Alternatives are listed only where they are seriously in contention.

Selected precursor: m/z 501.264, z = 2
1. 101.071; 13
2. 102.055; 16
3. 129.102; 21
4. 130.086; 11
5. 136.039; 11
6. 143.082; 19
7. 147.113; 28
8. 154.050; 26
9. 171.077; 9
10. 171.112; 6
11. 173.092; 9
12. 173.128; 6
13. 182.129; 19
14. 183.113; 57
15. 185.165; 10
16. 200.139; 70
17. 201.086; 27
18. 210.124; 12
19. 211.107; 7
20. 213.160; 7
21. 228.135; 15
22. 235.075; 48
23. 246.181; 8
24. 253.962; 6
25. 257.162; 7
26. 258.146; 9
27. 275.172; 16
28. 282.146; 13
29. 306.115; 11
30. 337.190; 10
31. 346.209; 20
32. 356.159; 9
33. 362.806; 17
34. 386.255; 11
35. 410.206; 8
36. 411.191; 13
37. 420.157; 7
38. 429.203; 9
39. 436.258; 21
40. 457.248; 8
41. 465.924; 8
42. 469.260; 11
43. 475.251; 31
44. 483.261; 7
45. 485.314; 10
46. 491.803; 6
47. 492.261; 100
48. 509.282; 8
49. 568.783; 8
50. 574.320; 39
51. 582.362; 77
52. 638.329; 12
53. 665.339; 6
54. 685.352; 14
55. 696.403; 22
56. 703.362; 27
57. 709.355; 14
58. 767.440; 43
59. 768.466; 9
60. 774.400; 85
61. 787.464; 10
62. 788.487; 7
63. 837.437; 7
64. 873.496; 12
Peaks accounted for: 147.11 = y1+ +K, 275.17 = y2+ +Q, 346.21 = y3+ +A, 475.25 = y4+ +E, 574.32 = y5+ +V, 703.36 = y6+ +E, 774.40 = y7+ +A, 228.14 = b2+ +QV, 129.10 = y1-H2O+, 130.09 = y1-NH3+, 257.16 = y2-H2O+, 258.15 = y2-NH3+, 685.35 = y6-H2O+, 210.12 = b2-H2O+, 211.11 = b2-NH3+, 282.15 = b3-NH3+, 410.21 = b4-H2O+, 411.19 = b4-NH3+, 709.36 = b7-H2O+, 101.07 = a1+, 200.14 = a2+, 492.26 = precursor-H2O++, 171.11 = int(VA), 173.09 = int(AE-CO), 201.09 = int(AE), 102.06 = imm(E)
Ranked matches:
1) QVAEVEAQK (99%)
Mods: none | Molecular formula: C42H72N12O16 | Calculated monoisotopic mass: 1000.5189 Da | Share of listed intensity explained: 52% | Bonds covered: 7 of 8 | Species: Homo sapiens | Measured neutral mass: 1000.513 Da

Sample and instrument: This one is from Homo sapiens. Cleavage enzyme: trypsin. Fragmented using HCD.